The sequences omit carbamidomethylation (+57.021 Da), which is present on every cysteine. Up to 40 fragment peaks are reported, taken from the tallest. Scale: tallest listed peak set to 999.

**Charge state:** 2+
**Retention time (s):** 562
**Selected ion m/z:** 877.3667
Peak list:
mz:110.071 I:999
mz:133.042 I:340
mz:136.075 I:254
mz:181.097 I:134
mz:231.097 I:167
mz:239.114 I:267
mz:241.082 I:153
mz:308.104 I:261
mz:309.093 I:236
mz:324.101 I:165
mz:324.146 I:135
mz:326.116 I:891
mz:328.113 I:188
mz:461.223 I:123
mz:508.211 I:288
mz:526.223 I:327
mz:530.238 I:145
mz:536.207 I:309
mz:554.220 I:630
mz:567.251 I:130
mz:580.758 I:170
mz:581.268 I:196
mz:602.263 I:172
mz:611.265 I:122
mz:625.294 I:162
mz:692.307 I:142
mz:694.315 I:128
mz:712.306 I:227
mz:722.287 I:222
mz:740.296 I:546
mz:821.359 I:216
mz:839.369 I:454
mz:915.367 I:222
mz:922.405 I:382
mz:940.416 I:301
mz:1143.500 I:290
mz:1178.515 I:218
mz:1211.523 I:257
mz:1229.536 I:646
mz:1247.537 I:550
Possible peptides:
1. EESAHWVTHTSYCF, 0.90
Molecular formula: C78H104N20O25S
Monoisotopic mass: 1752.7202 Da
Error: -0.8 ppm
Share of listed intensity explained: 74%
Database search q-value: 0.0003
Precursor neutral mass: 1752.719 Da
Order not fixed by the main ion series: E1-H5, H9-T10, S11-Y12, C13-F14
Peak labels: 110.07 -> immonium H; 133.04 -> immonium C(cam); 136.08 -> immonium Y; 231.10 -> a2; 239.11 -> int(TH); 241.08 -> b2-H2O; 308.10 -> y2-H2O; 324.10 -> int(YC); 324.15 -> int(HW); 326.12 -> y2; 328.11 -> b3-H2O; 526.22 -> a5; 530.24 -> b9-H2O++; 536.21 -> b5-H2O; 554.22 -> b5; 580.76 -> b10-H2O++; 712.31 -> a6; 722.29 -> b6-H2O; 740.30 -> b6; 821.36 -> b7-H2O; 839.37 -> b7; 915.37 -> y7; 922.41 -> b8-H2O; 940.42 -> b8; 1178.52 -> b10; 1247.54 -> b11-H2O

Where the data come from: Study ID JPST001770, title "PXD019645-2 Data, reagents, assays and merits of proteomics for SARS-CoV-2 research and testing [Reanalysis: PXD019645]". Cell line proteomes, deep-scale with peptide fractionation; LC-MS/MS on an Orbitrap Fusion Lumos; reanalysed with MaxQuant. enzyme=trypsin. Mass spectrometer: Orbitrap Fusion Lumos.